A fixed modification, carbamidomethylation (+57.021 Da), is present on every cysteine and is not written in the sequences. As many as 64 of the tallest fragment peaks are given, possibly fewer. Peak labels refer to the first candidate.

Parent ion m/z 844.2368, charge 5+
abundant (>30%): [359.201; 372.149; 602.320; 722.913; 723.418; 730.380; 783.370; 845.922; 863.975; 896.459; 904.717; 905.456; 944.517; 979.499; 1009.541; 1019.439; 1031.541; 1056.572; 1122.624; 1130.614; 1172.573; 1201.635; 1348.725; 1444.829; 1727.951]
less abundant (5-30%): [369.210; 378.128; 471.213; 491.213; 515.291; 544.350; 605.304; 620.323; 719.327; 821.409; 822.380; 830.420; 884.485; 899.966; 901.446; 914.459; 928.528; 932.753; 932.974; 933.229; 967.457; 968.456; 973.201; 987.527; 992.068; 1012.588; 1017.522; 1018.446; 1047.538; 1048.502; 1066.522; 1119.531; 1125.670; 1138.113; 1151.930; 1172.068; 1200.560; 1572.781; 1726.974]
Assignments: 620.32 y5, 783.37 y6 +Y, 896.46 y7 +I, 1009.54 y8 +L, 1122.62 y9 +L, 1444.83 y12 +PPK, 722.91 y12(2+), 1726.97 y15 +PGQ, 863.98 y15(2+), 992.07 y17(2+) +QK, 1056.57 y18(2+) +Q[+0.9840], 1138.11 y19(2+) +Y, 602.32 b6, 372.15 b4-18, 471.21 b5-18, 723.42 y12(2+)+i
Possible peptides:
- SSQSVLYSSNNKNYLAWYQ[+0.9840]QKPGQPPKLLIYWASTR: 55%
- SSQSVLYSSNNKNYLAWYQQ[+0.9840]KPGQPPKLLIYWASTR: 20%
- SSQSVLYSSNNKNYLAWYQQKPGQPPKLLIYWASTR picked at isotope +1: 5%

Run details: The sample was prepared from Homo sapiens. Sample details: material: urine; method: MStern blot, Q Exactive, 75 min gradient, DDA. Protease for the digest: trypsin. Fragmentation by HCD.